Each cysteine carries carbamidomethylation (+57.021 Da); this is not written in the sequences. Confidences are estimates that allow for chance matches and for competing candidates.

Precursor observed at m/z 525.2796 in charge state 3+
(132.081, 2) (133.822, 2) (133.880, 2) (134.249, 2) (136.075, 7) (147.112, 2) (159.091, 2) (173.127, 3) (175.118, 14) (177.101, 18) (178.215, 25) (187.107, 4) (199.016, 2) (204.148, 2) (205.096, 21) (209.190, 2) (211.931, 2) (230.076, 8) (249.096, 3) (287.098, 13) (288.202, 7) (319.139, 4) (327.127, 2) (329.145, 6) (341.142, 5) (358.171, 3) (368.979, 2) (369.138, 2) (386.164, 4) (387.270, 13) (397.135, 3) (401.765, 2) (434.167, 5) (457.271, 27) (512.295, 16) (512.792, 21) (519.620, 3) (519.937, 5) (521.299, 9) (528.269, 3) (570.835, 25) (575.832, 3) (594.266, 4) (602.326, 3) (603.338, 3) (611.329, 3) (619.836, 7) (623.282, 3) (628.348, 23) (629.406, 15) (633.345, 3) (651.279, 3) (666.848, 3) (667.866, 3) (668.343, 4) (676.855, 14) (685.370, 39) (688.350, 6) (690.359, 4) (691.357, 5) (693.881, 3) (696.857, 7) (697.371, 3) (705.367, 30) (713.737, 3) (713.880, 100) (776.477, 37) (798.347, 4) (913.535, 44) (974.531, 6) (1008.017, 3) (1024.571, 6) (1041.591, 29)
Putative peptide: FGNDVQHFK(+114.04)VLR
Match confidence: confident, 99%
Mass error: +0.5 ppm | Share of listed intensity explained: 75% | Backbone bonds with an ion: 11 of 11 | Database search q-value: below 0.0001 | Source protein: Growth factor receptor-bound protein 2 (GRB2, P62993) | Location: 101-112
Ion assignments:
ion	m/z
y1	175.12
a2	177.10
b2	205.10
int ND	230.08
int GND	287.10
y2	288.20
b3	319.14
int NDV	329.15
int GNDV	386.16
y3	387.27
b4	434.17
y6++	457.27
y7-NH3++	512.79
y7++	521.30
y8++	570.84
y9-NH3++	619.84
y9++	628.35
y4	629.41
y10-NH3++	676.86
y10++	685.37
b11-H2O++	691.36
y11-NH3++	705.37
y11++	713.88
y5	776.48
b7	798.35
y6	913.54
y7-NH3	1024.57
y7	1041.59

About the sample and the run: This sample is of Homo sapiens origin. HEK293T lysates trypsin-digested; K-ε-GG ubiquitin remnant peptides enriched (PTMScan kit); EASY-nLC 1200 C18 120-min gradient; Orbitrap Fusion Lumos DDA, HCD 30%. Conditions of this sample: strain: HEK293T; material: cells; genotype: mysterin RZ finger mutant (H4509A) overexpression; extract: K-ε-GG ubiquitin remnant peptide enrichment. Peptides were generated by digestion with trypsin. The mass spectrometer used was Orbitrap Fusion Lumos, with HCD as the fragmentation method.